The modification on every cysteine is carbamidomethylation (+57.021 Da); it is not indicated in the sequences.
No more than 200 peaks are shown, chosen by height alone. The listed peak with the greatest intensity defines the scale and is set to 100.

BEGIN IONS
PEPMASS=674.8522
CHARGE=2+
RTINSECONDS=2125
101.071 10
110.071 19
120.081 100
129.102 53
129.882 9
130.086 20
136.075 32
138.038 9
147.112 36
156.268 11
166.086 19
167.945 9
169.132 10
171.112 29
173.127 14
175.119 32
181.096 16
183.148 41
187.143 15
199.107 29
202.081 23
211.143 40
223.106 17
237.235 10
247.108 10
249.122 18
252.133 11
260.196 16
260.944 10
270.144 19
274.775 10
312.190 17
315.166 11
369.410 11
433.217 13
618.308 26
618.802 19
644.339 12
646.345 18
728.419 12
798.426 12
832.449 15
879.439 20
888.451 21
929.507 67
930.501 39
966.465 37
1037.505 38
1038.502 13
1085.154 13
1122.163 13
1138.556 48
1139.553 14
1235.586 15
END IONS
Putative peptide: LPTASTCMNLLK (prob. 0.99)
Modifications: only the fixed ones
Theoretical neutral mass: 1347.6890 Da
Error: +0.6 ppm
Share of listed intensity explained: 37%
Bond coverage: 7 of 11
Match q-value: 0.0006
Measured neutral mass: 1347.690 Da
Stretches of unproven order: T6-L10
Peak labels:
mz,ion
129.102,y1-H2O
130.086,y1-NH3
147.112,y1
183.148,a2
211.143,b2
252.133,int(PTA-H2O)
260.196,y2
270.144,int(PTA)
312.190,b3
618.308,y11++
879.439,y7
966.465,y8
1037.505,y9
1038.502,y9 isotope
1138.556,y10
1139.553,y10 isotope

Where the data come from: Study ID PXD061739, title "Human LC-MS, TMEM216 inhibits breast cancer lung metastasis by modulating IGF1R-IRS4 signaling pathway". Organism(s): Homo sapiens. Sample conditions: strain: 293FT; material: cells; genotype: Flag-TMEM216 expression; treatment: Flag pull-down, bait TMEM216; extract: anti-Flag affinity eluate, SDS-PAGE gel band. Digestion: trypsin. MS2 spectra: HCD, acquired on Q Exactive.